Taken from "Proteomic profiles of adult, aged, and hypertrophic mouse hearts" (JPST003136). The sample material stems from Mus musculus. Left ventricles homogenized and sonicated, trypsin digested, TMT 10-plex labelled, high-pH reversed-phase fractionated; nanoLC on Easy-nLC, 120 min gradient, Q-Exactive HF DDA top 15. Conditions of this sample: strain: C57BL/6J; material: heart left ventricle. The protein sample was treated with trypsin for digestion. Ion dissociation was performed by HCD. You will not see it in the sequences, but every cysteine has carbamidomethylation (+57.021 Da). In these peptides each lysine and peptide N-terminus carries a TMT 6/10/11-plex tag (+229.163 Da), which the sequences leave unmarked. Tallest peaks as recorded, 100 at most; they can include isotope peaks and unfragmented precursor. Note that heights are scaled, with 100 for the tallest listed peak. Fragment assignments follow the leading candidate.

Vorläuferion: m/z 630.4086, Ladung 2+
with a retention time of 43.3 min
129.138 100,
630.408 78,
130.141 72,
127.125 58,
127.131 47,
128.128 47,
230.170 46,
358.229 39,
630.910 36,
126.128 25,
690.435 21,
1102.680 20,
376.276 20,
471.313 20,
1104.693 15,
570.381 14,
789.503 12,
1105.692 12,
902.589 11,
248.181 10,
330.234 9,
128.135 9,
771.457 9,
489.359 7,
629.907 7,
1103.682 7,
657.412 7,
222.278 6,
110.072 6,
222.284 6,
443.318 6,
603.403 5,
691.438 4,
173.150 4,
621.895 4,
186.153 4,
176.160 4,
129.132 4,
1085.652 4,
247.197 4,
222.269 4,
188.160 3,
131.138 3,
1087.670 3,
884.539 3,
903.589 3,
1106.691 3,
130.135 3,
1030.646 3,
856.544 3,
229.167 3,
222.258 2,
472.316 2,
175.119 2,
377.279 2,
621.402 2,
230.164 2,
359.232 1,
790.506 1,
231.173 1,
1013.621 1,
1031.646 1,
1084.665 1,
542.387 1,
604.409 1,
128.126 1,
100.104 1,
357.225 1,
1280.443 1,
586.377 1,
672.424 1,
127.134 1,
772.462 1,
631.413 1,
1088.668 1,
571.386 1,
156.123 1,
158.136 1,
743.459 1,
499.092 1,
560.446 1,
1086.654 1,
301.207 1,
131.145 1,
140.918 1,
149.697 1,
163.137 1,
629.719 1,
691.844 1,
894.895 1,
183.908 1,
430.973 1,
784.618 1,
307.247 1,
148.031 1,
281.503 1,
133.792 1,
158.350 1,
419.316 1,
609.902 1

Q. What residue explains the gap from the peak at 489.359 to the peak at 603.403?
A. The two peaks differ by 114.044; this matches asparagine (N), residue mass 114.043.

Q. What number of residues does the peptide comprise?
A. Residue count: 7.

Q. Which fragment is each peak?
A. 376.276 is y1 +K; 489.359 is y2 +L; 603.403 is y3 +N; 690.435 is y4 +S; 789.503 is y5 +V; 902.589 is y6 +L; 358.229 is b1 +Q; 471.313 is b2 +L; 570.381 is b3 +V; 657.412 is b4 +S; 771.457 is b5 +N; 884.539 is b6 +L; 586.377 is y3-17; 672.424 is y4-18; 330.234 is a1; 443.318 is a2; 542.387 is a3; 743.459 is a5; 856.544 is a6; 621.402 is precursor-18^2; 621.895 is precursor-17^2; 630.408 is precursor^2; 230.170 is tag ion; 126.128 is reporter ion; 127.125 is reporter ion; 127.131 is reporter ion; 127.134 is reporter ion; 128.126 is reporter ion; 128.128 is reporter ion; 128.135 is reporter ion; 129.132 is reporter ion; 129.138 is reporter ion; 130.135 is reporter ion; 130.141 is reporter ion; 131.138 is reporter ion; 131.145 is reporter ion; 231.173 is tag ion iso1; 359.232 is b1 iso1; 377.279 is y1 iso1; 472.316 is b2 iso1; 571.386 is b3 iso1; 604.409 is y3 iso1; 630.910 is precursor^2 iso1; 631.413 is precursor^2 iso2; 691.438 is y4 iso1; 772.462 is b5 iso1; 790.506 is y5 iso1; 903.589 is y6 iso1

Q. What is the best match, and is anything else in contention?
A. QLVSNLK
Probability correct: 99%
Not ruled out: none

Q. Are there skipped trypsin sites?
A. None.